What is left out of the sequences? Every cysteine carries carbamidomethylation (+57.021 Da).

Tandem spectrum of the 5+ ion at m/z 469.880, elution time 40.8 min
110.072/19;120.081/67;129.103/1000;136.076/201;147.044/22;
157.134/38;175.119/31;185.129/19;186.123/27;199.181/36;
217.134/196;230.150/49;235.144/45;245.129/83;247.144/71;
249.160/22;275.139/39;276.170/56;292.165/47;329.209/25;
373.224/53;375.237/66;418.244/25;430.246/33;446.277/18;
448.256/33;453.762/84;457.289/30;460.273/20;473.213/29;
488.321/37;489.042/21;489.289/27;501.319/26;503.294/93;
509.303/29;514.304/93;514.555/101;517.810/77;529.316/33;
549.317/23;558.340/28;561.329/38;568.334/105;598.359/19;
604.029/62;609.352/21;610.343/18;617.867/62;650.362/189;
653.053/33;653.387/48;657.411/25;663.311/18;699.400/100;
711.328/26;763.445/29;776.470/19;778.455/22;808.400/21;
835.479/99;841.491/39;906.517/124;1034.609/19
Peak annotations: 276.170 y2, 375.237 y3, 503.294 y4, 650.362 y5, 778.455 y6, 835.479 y7, 418.244 y7^2, 906.517 y8, 453.762 y8^2, 1034.609 y9, 517.810 y9^2, 568.334 y10^2, 617.867 y11^2, 699.400 y12^2, 763.445 y13^2, 509.303 y13^3, 841.491 y15^2, 561.329 y15^3, 604.029 y16^3, 653.053 y17^3, 292.165 b2, 609.352 y11-NH3^2, 275.139 b2-NH3, 186.123 internal KG, 217.134 internal PF-CO, 230.150 internal TK, 245.129 internal PF, 373.224 internal KPF, 430.246 internal PFKG, 448.256 internal GVKY, 501.319 internal KPFK, 529.316 internal PFKGV, 657.411 internal PFKGVK, 120.081 imm F, 136.076 imm Y, 653.387 y17^3+i
Possible peptides: {"YKPFKGVKYVTKAGKFQVRT": "good, 90%"}
PTMs: none | Chemical formula: C112H177N29O26 | Calculated monoisotopic mass: 2344.3420 Da | Matched intensity: 55% | Bonds covered: 16 of 19 | Neutral mass: 2344.364 Da

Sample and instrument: The origin of the sample is Homo sapiens. The experiment used HCD for fragmentation.